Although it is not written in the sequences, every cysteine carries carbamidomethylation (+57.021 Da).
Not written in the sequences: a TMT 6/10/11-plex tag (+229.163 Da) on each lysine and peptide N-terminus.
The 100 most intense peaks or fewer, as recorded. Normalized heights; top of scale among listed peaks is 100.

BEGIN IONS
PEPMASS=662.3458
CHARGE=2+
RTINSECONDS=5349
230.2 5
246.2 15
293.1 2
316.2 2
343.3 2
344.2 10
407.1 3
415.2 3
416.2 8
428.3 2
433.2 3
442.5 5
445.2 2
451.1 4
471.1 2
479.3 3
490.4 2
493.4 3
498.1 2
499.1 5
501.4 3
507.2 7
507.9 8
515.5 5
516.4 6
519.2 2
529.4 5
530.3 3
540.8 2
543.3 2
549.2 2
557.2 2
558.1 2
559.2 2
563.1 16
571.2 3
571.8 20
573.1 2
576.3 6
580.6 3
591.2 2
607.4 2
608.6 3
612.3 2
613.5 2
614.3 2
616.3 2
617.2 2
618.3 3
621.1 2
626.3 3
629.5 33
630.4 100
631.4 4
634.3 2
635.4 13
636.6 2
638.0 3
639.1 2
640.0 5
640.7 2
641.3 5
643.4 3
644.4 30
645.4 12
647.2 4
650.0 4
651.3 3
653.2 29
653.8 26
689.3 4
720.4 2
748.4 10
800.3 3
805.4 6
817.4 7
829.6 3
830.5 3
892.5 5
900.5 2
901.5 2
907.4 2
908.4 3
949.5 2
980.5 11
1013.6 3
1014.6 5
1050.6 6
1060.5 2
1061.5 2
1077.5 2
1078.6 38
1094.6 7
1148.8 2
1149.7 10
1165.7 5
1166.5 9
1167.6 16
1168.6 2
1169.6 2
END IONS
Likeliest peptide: NYQLGSGEAR
Chance of being right: 0.99
Mods: only the fixed ones
Elemental formula: C53[13C]4H91N16[15N]O19
Error: -0.8 ppm
Neutral mass: 1322.677 Da
Peptide ends: one end was not made by the enzyme
Stretches of unproven order: none
Fragment ions: 246.2: y2; 576.3: y6; 689.3: y7; 817.4: y8; 980.5: y9; 344.2: b1; 507.2: b2; 635.4: b3; 748.4: b4; 805.4: b5; 892.5: b6; 949.5: b7; 1078.6: b8; 1149.7: b9; 415.2: y4-NH3; 559.2: y6-NH3; 618.3: b3-NH3; 1061.5: b8-NH3; 479.3: a2; 607.4: a3; 653.2: prec-H2O^2

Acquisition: Organism: Rattus norvegicus. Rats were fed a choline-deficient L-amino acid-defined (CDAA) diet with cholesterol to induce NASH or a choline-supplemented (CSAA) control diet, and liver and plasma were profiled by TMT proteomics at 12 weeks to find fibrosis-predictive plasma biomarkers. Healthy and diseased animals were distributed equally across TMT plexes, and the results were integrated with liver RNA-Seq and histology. Recorded for this sample: strain: Han Wistar (RjHan:WI); time: 12 weeks on diet; diet: CDAA and CSAA animals mixed in one TMT plex. Protease for the digest: trypsin. The instrument in this experiment was Orbitrap Fusion Lumos; ions were fragmented by CID. Low-resolution MS/MS; allow 0.5 m/z on fragment masses.